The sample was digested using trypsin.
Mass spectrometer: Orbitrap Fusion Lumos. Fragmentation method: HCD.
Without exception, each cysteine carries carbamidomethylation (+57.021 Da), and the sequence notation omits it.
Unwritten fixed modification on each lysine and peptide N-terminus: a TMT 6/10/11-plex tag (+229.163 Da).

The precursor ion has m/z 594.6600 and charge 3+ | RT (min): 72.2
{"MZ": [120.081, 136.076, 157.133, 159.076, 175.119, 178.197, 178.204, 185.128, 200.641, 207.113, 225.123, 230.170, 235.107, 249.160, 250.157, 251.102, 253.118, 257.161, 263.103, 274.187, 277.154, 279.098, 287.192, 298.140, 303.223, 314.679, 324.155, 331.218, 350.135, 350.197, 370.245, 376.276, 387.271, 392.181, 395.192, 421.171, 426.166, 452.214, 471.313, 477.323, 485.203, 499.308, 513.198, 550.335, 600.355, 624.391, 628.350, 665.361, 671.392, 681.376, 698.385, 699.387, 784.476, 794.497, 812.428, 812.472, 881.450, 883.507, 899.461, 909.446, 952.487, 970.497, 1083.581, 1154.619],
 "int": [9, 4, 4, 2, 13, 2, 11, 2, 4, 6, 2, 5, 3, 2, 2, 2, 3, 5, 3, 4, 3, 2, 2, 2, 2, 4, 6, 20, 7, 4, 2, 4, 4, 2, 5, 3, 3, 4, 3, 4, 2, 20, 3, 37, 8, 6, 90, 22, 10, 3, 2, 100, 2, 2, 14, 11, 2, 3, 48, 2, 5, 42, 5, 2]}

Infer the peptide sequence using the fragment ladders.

For the precursor at m/z 594.6600 in charge state 3+, the neutral mass is 1780.958 Da.

Reading from the C-terminal end, the y series starts at water plus a proton (19.018):
y1 175.119: +156.101 = R
y2 274.187: +99.068 = V
y3 387.271: +113.084 = L/I
y4 550.335: +163.064 = Y
y5 665.361: +115.026 = D
y6 812.428: +147.067 = F
y7 899.461: +87.033 = S
y8 970.497: +71.036 = A
y9 1083.581: +113.084 = L/I
y10 1154.619: +71.038 = A
How far from the last y ion to MH+? 627.35 = an unassigned stretch

Reading the b ions from the N-terminus, with a proton (1.007) as the start:
b1 331.218: +330.211 = T with the terminal +229.16
b3 499.308: +168.090 = maybe A + P; order not shown
b4 628.350: +129.042 = E
b5 699.387: +71.037 = A
b6 812.472: +113.085 = L/I
b7 883.507: +71.035 = A

That gives T[gap 168.090]EALASFDYLVR; these steps do not settle the rest. L is written for L/I.

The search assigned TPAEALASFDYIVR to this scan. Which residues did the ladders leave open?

PA weighs 168.090, for the gap of 168.090.
Total: 1780.956 Da calculated, 1780.958 Da from the precursor.

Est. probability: 0.99
Peak assignments: {"y1": 175.119, "y2": 274.187, "y3": 387.271, "y4": 550.335, "y5": 665.361, "y6": 812.428, "y7": 899.461, "y8": 970.497, "y9": 1083.581, "y10": 1154.619, "b1": 331.218, "b3": 499.308, "b4": 628.350, "b5": 699.387, "b6": 812.472, "b7": 883.507, "y2-NH3": 257.161, "y3-NH3": 370.245, "y7-H2O": 881.450, "y8-H2O": 952.487, "b5-H2O": 681.376, "a1": 303.223, "a3": 471.313, "a4": 600.355, "a5": 671.392, "a6": 784.476, "int AL-CO": 157.133, "int AS": 159.076, "int AL": 185.128, "int SF-CO": 207.113, "int SF": 235.107, "int YI-CO": 249.160, "int DY-CO": 251.102, "int FD": 263.103, "int YI": 277.154, "int DY": 279.098, "int PAE": 298.140, "int SFD": 350.135, "int DYI": 392.181, "int ASFD": 421.171, "int FDY": 426.166, "int SFDY": 513.198, "Imm-F": 120.081, "Imm-Y": 136.076, "cleaved tag": 230.170}